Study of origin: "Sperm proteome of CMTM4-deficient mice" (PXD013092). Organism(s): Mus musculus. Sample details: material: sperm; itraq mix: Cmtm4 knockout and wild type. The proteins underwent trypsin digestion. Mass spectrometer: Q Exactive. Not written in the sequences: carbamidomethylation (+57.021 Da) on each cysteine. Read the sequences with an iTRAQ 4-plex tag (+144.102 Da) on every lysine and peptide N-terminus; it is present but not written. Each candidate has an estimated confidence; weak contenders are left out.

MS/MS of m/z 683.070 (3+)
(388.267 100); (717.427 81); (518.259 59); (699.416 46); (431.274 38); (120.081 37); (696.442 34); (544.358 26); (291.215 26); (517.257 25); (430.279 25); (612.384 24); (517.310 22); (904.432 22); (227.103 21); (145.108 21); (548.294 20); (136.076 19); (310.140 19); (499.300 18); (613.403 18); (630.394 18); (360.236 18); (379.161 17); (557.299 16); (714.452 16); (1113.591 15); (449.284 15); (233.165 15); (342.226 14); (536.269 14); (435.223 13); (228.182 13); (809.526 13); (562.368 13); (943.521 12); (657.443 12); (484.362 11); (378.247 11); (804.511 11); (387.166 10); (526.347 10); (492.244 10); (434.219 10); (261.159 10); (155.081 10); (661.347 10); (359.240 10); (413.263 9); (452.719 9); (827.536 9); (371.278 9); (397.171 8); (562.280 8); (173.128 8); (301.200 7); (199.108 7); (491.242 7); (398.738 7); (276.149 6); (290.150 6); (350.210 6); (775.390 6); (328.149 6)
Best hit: LLLETLPGYSLSLDPK [90%]
Modified residues: only the fixed ones
Formula: C90[13C]6H159N19[15N]2O27
Backbone bonds with an ion: 7 of 15
Taxon: Mus musculus
Residues whose order the peaks leave open: L1-L2, P7-D14
Fragment matches: 136.076 imm. Y | 145.108 intact tag | 291.215 y1 | 371.278 b2 | 388.267 y2 | 484.362 b3 | 518.259 internal PGYSL | 613.403 b4 | 696.442 b5-H2O | 714.452 b5 | 809.526 b6-H2O | 827.536 b6